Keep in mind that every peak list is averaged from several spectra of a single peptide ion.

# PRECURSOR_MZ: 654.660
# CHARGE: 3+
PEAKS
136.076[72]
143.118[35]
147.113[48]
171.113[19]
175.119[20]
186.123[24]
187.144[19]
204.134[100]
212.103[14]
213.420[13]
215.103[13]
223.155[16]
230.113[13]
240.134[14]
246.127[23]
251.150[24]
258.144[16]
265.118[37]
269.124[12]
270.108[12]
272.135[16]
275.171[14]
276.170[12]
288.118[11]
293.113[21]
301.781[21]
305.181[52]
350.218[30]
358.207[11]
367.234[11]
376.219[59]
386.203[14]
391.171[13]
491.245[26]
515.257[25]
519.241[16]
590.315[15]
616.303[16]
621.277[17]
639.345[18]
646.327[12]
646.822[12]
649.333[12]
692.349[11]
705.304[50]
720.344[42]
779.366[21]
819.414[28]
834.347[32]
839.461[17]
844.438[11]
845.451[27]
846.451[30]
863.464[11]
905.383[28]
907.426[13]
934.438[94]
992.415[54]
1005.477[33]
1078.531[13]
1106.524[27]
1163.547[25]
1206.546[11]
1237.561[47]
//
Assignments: 147.11 (y1 +K), 275.17 (y2 +Q), 519.24 (y4 +DE), 705.30 (y6 +GE), 834.35 (y7 +E), 905.38 (y8 +A), 992.42 (y9 +S), 1206.55 (y11 +TI), 171.11 (b2 +GL), 258.14 (y2-NH3), 386.20 (y3-H2O), 639.35 (b7-H2O), 839.46 (b9-H2O), 143.12 (a2), 270.11 (internal SAE-H2O), 288.12 (internal SAE)
Candidate peptides:
- GLTQGTVVTISAEGEDEQK [confident, 99%]
Mods: none; Elemental formula: C81H136N22O34; Calculated monoisotopic mass: 1960.9589 Da; Bond coverage: 9 of 18; From protein: Phosphocarrier protein HPr (ptsH, P0AA04); Species: Escherichia coli; Order taken from the database: G1-L2, T3-V8, T9-I10, G14-E15, D16-E17

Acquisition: Sample organism: Escherichia coli. Fragmentation method: HCD.